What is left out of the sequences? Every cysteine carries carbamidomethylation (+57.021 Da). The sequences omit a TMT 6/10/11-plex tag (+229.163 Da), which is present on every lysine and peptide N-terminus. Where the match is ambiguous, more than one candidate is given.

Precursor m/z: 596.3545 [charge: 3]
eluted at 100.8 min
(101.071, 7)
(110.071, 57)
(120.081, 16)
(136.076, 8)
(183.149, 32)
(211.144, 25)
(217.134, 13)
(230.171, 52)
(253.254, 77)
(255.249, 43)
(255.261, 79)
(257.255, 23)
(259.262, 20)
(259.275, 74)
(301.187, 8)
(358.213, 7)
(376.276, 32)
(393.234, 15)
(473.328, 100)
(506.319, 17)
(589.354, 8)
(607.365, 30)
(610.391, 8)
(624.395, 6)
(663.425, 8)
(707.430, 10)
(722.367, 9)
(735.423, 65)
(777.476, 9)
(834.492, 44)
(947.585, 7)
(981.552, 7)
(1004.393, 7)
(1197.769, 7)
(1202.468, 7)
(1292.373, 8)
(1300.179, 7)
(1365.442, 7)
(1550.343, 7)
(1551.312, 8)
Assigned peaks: immonium Q (101.071), immonium H (110.071), immonium Y (136.076), intact tag (230.171), y1 (376.276), b1 (393.234), y2 (473.328), b2 (506.319), b3-H2O (589.354), b3 (607.365), y3 (610.391), a4 (707.430), b4 (735.423), b5 (834.492), b6 (947.585)
Leading candidate: YITQVITEHPK, 99%
Modified residues: only the fixed ones
Formula: C77[13C]8H137N17[15N]2O22
Calculated mass: 1786.0395 Da
Precursor error: +1.2 ppm
Explained intensity: 47%
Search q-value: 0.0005
Protein: Protein farnesyltransferase/geranylgeranyltransferase type-1 subunit alpha (MGAL_10B015334, A0A8B6D1H1)
Species: Mytilus galloprovincialis
Observed mass: 1786.042 Da
Order not shown by the fragments: T7-E8

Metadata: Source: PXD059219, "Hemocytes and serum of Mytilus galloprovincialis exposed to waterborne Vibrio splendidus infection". Organism(s): Mytilus galloprovincialis. Proteins were digested with trypsin. The experiment used LTQ Orbitrap Elite as its mass spectrometer.